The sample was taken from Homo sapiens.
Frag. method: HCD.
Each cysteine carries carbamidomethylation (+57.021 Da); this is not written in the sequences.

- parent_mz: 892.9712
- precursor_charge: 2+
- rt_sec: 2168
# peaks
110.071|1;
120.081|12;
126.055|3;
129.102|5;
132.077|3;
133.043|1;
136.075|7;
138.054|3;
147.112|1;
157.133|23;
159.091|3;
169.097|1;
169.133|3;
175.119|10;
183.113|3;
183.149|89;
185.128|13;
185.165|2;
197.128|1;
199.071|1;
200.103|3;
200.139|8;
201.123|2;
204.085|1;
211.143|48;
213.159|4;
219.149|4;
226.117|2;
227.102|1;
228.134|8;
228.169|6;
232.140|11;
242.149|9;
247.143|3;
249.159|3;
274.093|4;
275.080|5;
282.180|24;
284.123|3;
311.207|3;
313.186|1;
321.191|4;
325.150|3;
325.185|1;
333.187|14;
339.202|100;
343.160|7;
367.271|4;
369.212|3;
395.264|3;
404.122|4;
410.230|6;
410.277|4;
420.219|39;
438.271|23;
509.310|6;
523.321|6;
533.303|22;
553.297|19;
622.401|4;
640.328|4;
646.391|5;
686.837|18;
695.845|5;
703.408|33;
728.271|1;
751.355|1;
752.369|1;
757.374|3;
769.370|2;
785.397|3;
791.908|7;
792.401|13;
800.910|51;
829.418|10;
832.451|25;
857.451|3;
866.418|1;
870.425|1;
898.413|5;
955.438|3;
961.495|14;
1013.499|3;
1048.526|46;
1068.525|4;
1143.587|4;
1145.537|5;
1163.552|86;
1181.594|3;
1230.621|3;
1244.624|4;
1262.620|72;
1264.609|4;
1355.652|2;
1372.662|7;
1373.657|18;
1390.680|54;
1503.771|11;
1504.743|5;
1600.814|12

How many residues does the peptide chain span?
17 residues long.

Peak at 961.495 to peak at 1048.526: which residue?
With a residue mass of 87.032, serine (S) matches the gap of 87.031.

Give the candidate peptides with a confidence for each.
ALPIQVDSEEGLLSTGR
Estimated confidence: near certain

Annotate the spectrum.
a2 157.133
y1 175.119
LS-H2O internal 183.113
LP-CO internal 183.149
b2 185.128
QV-CO internal 200.139
LS internal 201.123
LP internal 211.143
QV internal 228.134
y2 232.140
IQ internal 242.149
b3 282.180
y3 333.187
PIQ internal 339.202
QVD internal 343.160
a4 367.271
b4 395.264
y4 420.219
PIQV internal 438.271
b5 523.321
y5 533.303
PIQVD internal 553.297
PIQVDS internal 640.328
y6 646.391
y13-H2O++ 686.837
y13++ 695.845
y7 703.408
y15-H2O++ 791.908
y15-NH3++ 792.401
y15++ 800.910
y8 832.451
y16++ 857.451
y9 961.495
y10 1048.526
y11-H2O 1145.537
y11 1163.552
y12 1262.620
y13-H2O 1372.662
y13-NH3 1373.657
y13 1390.680
y14 1503.771
y15 1600.814

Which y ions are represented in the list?
y1, y2, y3, y4, y5, y6, y7, y8, y9, y10, y11, y12, y13, y14, y15 and y16.